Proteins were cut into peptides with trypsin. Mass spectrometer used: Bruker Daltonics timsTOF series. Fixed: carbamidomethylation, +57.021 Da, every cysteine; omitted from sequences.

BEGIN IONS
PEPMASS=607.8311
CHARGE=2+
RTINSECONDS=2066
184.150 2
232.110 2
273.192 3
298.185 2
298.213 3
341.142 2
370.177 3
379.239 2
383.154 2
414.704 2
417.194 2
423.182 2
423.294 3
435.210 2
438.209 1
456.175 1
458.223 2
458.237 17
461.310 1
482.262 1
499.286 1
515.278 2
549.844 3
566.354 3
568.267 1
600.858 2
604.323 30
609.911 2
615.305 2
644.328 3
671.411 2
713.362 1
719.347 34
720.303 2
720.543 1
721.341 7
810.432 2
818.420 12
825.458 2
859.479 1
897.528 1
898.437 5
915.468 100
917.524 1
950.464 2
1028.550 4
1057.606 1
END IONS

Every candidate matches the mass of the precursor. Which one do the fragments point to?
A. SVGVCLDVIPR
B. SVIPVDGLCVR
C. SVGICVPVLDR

Answer: B
b and y ions that find a matching peak: 1 for A, 6 for B and 2 for C.

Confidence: 99%
Fragment matches: 915.468 y8; 719.347 y6; 604.323 y5; 458.237 y8²⁺; 818.420 y7; 898.437 y8-NH3; 1028.550 y9; 417.194 y3-NH3; 482.262 internal PVDGL